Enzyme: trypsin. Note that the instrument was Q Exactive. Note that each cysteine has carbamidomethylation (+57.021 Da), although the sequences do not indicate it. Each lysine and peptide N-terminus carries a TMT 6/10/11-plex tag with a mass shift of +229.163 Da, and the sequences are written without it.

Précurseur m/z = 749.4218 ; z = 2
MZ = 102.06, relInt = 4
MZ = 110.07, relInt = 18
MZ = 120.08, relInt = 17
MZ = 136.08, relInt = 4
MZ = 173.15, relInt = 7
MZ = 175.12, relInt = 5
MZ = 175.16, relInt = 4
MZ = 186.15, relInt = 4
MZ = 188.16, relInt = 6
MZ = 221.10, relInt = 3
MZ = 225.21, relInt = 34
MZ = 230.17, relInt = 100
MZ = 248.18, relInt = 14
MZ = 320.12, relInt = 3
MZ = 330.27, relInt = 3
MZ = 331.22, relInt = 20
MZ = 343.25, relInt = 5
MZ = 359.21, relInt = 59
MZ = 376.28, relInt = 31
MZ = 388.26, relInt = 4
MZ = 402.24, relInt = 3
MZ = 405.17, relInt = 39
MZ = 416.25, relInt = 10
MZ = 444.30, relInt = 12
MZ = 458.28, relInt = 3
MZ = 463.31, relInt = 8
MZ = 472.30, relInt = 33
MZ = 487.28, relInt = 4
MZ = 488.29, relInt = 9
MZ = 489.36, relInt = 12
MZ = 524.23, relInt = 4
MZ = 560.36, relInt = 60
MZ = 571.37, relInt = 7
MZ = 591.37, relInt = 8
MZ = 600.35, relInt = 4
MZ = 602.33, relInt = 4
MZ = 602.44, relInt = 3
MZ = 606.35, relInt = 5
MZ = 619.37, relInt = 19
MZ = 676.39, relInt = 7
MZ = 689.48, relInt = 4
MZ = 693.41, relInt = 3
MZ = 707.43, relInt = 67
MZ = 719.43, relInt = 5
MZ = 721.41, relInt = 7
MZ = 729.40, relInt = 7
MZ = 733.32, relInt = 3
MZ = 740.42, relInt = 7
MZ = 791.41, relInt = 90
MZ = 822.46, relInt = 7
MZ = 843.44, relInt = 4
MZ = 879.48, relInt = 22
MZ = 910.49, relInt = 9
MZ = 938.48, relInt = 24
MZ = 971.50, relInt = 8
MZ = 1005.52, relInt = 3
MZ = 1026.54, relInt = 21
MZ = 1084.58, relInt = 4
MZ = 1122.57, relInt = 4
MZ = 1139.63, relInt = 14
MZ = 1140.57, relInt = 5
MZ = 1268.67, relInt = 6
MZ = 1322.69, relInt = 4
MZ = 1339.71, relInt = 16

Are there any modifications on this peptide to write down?
Nope.

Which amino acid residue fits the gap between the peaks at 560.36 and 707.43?
The peaks are 147.07 apart, matching phenylalanine (F) with residue mass 147.07.

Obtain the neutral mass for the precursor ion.
1496.829 Da, found by subtracting 1.00728 from the m/z and multiplying the difference by 2.

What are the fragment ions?
imm(E) 102.06
imm(F) 120.08
tag ion 230.17
FGD internal 320.12
a1 331.22
b1 359.21
y1 376.28
a2 444.30
y2 463.31
b2 472.30
y3 560.36
a3 591.37
b3 619.37
b4 676.39
y4 707.43
precursor-H2O++ 740.42
b5 791.41
y5 822.46
y6 879.48
a6 910.49
b6 938.48
y7 1026.54
b8 1122.57
y8 1139.63

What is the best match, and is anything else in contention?
ELFGDFPSK
Match confidence: secure
Competing matches: none in contention

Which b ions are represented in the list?
b1, b2, b3, b4, b5, b6 and b8.